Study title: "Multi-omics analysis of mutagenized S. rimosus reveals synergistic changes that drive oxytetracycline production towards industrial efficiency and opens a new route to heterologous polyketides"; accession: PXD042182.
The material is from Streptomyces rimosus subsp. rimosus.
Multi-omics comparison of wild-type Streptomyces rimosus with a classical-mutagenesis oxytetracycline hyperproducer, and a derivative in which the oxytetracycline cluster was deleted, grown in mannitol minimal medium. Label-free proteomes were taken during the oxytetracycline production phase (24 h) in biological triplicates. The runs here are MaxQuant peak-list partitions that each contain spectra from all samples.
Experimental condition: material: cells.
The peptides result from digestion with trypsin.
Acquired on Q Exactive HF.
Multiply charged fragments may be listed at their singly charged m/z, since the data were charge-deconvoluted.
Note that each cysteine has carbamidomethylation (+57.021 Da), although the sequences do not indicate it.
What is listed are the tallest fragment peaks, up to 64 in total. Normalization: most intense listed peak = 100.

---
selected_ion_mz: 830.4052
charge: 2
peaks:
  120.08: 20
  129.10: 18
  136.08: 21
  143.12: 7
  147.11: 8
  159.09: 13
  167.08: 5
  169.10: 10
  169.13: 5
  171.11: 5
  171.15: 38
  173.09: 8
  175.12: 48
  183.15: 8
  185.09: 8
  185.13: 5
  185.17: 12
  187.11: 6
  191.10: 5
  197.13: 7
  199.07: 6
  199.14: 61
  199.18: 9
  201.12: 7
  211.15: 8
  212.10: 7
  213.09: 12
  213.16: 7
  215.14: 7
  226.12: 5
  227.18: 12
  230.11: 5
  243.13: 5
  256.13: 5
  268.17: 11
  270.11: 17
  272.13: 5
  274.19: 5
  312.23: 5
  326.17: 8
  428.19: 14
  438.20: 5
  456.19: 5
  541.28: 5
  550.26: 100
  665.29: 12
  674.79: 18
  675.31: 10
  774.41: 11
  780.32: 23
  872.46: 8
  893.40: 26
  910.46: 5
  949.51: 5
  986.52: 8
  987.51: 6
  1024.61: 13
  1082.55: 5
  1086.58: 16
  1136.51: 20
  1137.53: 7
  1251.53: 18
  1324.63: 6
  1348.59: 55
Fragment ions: 550.26 is y4+; 199.14 is b2+; 1348.59 is y11+; 175.12 is y1+; 171.15 is a2+; 893.40 is y7+; 780.32 is y6+; 136.08 is imm. Y; 1136.51 is y9+; 1251.53 is y10+; 674.79 is y11++; 270.11 is int PDG; 159.09 is imm. W; 213.09 is int PD; 185.17 is int VL-CO; 665.29 is y5+; 183.15 is int LP-CO; 211.15 is int LP; 185.09 is int PD-CO; 326.17 is int LPD; 213.16 is int VL; 312.23 is b3+; 438.20 is y7-H2O++
Proposed peptide: VVLPDGWLDDPYDR (confident)
Mods: none
Calculated monoisotopic mass: 1658.7940 Da
Share of listed intensity explained: 63%
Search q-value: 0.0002
Neutral mass: 1658.796 Da